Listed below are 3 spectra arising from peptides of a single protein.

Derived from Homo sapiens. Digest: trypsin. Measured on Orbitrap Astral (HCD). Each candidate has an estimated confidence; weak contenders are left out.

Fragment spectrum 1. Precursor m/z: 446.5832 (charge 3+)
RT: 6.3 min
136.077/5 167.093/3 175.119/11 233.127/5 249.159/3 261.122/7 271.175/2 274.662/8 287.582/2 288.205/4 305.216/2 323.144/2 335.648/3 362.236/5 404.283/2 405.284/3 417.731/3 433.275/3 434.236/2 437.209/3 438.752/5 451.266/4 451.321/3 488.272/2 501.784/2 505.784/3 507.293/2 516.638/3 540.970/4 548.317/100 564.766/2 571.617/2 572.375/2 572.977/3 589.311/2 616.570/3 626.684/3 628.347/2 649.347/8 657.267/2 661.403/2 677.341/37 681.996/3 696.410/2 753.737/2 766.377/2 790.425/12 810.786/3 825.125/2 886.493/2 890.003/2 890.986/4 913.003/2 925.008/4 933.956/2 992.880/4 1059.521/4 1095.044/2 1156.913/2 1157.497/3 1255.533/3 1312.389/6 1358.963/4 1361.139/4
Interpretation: [TMTpro]-GADELPYLR
P(correct): 99%
Peaks accounted for:
* 548.317 = y4
* 677.341 = b4
* 790.425 = b5
* 175.119 = y1
* 274.662 = y4 2+
* 649.347 = a4
* 261.122 = PY internal
* 233.127 = PY-CO internal
* 362.236 = b1
* 136.077 = immonium Y
* 451.266 = y3
* 288.205 = y2
* 433.275 = b2
* 271.175 = y2-NH3
* 661.403 = y5
* 434.236 = y3-NH3
* 305.216 = whole tag

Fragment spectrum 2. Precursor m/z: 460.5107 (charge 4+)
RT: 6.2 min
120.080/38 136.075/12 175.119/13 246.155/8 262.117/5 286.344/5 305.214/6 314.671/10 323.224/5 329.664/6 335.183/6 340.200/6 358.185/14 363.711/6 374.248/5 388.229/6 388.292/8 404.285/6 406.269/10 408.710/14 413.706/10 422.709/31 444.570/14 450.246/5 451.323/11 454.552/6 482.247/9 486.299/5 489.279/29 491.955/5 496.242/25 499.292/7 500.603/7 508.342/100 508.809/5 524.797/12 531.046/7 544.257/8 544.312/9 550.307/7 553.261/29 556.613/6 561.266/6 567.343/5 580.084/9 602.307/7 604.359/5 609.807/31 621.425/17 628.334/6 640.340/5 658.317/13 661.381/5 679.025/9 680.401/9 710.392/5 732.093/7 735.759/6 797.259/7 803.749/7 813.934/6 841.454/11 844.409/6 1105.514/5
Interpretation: [TMTpro]-HGESEFNLLGK[TMTpro]
P(correct): 99%
Peaks accounted for:
* 508.342 = y2
* 120.080 = immonium F
* 422.709 = b5 2+
* 609.807 = b8 2+
* 553.261 = b7 2+
* 496.242 = b6 2+
* 621.425 = y3
* 358.185 = b4 2+
* 451.323 = y1
* 413.706 = b5-H2O 2+
* 314.671 = b3 2+
* 544.257 = b7-H2O 2+
* 499.292 = b2
* 844.409 = b5
* 628.334 = b3
* 305.214 = whole tag
* 262.117 = FN internal
* 1105.514 = b7

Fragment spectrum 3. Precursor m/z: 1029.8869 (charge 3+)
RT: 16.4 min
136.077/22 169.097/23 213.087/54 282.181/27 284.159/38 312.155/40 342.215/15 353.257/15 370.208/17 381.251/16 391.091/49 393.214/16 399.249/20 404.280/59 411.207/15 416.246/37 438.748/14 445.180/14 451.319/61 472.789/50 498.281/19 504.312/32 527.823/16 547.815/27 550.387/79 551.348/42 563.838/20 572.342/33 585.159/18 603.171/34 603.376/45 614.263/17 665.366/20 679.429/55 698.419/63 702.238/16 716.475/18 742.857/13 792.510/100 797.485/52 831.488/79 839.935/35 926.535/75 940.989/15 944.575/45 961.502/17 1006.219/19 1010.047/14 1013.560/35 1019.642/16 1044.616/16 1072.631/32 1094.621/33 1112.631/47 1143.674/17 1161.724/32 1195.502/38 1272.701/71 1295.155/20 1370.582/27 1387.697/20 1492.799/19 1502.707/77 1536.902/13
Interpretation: [TMTpro]-VFFVESVC[Carbamidomethyl]DDPDVIAANILEVK[TMTpro]
P(correct): 99%
Peaks accounted for:
* 792.510 = y4
* 550.387 = y2
* 1502.707 = b10
* 926.535 = b5
* 698.419 = b3
* 451.319 = y1
* 404.280 = b1
* 679.429 = y3
* 797.485 = b4
* 391.091 = C[Carbamidomethyl]DD internal
* 1112.631 = b7
* 551.348 = b2
* 312.155 = PDV internal
* 1013.560 = b6
* 1094.621 = b7-H2O
* 1161.724 = y8
* 1387.697 = b9
* 370.208 = IAAN internal
* 1019.642 = y6

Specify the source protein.
6-phosphofructo-2-kinase/fructose-2,6-bisphosphatase 2 (PFKFB2, O60825).

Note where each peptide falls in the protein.
VFFVESVCDDPDVIAANILEVK (151-172), HGESEFNLLGK (257-267), GADELPYLR (406-414).

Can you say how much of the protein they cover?
Covered: 42 of 505 residues = 8%.